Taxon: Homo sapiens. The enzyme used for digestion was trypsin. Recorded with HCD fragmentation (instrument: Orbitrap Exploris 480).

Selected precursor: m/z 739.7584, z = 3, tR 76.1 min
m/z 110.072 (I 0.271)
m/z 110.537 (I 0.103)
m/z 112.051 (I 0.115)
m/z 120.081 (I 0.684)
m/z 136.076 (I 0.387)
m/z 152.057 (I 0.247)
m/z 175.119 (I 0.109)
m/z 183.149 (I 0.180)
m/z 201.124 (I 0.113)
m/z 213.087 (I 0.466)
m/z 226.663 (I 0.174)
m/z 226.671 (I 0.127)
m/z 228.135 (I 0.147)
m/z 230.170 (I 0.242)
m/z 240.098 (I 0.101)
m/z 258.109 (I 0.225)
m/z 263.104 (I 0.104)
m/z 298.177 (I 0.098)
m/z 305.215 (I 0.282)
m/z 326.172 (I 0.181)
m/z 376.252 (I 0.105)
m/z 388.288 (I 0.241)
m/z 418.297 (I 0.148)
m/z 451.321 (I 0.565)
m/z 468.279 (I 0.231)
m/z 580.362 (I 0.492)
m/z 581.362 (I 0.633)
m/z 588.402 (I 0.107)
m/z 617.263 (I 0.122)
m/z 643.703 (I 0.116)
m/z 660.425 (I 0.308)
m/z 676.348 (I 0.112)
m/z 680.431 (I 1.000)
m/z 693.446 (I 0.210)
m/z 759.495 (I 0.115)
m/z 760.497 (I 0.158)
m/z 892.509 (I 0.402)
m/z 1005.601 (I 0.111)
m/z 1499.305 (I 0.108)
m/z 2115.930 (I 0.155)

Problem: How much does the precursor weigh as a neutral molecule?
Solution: Applying (m/z − 1.00728) × 3 yields 2216.253 Da.

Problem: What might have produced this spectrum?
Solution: (tmtpro)-YLVPDLVQEYIEK(tmtpro)
Posterior probability: 99%

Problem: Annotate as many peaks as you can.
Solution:
136.076 → imm(Y)
213.087 → internal PD
228.135 → internal VQ
240.098 → internal QE-H2O
258.109 → internal QE
305.215 → whole tag
326.172 → internal PDL
451.321 → y1
468.279 → b1
580.362 → y2
581.362 → b2
680.431 → b3
693.446 → y3
892.509 → b5
1005.601 → b6

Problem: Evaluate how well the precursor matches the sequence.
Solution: Since the calculated m/z is 739.7603, the error works out to -2.5 ppm.

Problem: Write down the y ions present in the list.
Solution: y1, y2 and y3.